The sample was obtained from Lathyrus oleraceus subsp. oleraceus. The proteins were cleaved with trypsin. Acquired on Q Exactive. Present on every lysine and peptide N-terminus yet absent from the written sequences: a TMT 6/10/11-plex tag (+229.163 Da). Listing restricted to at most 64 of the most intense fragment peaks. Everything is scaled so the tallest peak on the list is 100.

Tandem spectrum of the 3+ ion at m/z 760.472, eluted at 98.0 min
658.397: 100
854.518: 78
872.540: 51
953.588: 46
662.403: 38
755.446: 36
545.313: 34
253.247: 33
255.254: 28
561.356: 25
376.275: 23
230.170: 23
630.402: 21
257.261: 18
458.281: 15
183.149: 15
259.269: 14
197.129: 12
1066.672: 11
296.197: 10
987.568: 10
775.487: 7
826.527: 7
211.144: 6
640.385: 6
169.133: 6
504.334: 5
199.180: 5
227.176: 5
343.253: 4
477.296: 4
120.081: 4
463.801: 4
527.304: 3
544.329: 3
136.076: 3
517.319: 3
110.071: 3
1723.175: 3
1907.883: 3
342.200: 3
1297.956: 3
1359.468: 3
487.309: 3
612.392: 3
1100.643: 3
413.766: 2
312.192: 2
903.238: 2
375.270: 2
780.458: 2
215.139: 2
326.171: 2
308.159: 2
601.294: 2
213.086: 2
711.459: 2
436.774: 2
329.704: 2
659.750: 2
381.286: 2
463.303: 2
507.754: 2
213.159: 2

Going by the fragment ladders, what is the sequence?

Precursor record: m/z 760.472 | charge 3+ | neutral mass 2278.394 Da.

y series, read from the C-terminus, beginning at water plus a proton (19.018):
y1 376.275: +357.257 = K(+229.16)
y2 504.334: +128.059 = Q
y3 561.356: +57.022 = G
y4 662.403: +101.047 = T
y5 775.487: +113.084 = L/I
y6 872.540: +97.053 = P
y7 987.568: +115.028 = D
y8 1100.643: +113.075 = L/I
What remains between the final y ion and the whole peptide (MH+)? 1178.76 = an unread stretch

The b ladder begins at 1.007 (a proton) and is read from the N-terminus:
b1 343.253: +342.246 = L/I with the terminal +229.16
b2 458.281: +115.028 = D
b3 545.313: +87.032 = S
b4 658.397: +113.084 = L/I
b5 755.446: +97.049 = P
b6 854.518: +99.072 = V
b7 953.588: +99.070 = V
b8 1066.672: +113.084 = L/I

b 1066.672 plus y 1100.643 differs from the neutral mass plus two protons by 113.09 = L/I

Spectrum assigned to LDSIPVVLIIDPITGQK (calc. 2278.392 Da). The mass differences alone cannot distinguish L from I.

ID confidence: almost certain, 99%
Assigned peaks: 169.133: int. PV-CO, 183.149: int. IP-CO, 197.129: int. PV, 199.180: int. LI-CO, 211.144: int. IP, 213.086: int. DP, 213.159: int. VL, 215.139: int. IT, 227.176: int. LI, 230.170: intact tag, 296.197: int. PVV, 312.192: int. PIT, 326.171: int. IDP, 342.200: int. IID, 343.253: b1, 376.275: y1, 436.774: y6 2+, 458.281: b2, 487.309: y2-NH3, 504.334: y2, 517.319: a3, 527.304: b3-H2O, 544.329: y3-NH3, 545.313: b3, 561.356: y3, 630.402: a4, 640.385: b4-H2O, 658.397: b4, 662.403: y4, 755.446: b5, 775.487: y5, 826.527: a6, 854.518: b6, 872.540: y6, 953.588: b7, 987.568: y7, 1066.672: b8, 1100.643: y8